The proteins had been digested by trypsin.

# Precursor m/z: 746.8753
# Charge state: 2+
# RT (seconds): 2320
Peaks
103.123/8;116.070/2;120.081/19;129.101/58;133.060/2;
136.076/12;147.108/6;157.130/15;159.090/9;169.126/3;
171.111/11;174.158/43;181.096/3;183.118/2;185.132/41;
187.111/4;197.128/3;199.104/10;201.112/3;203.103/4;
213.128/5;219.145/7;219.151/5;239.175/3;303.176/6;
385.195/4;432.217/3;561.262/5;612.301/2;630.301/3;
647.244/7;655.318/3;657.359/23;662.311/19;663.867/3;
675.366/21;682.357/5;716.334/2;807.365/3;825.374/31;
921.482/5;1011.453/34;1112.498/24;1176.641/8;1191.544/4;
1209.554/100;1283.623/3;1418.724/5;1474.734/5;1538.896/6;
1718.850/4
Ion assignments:
136.076 immonium Y
159.090 immonium W
171.111 internal-AV
197.128 internal-VP
303.176 y2
432.217 y3
561.262 y4
662.311 y5
807.365 y6-H2O
825.374 y6
1011.453 y7
1112.498 y8
1191.544 y9-H2O
1209.554 y9
Best hit: IAVPTWYTEEQR (firm, 99%)
Chemical formula: C68H101N17O21; Theoretical neutral mass: 1491.7358 Da; Precursor mass error: +0.2 ppm; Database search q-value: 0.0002; Observed mass: 1491.736 Da; Termini: one end was not made by the enzyme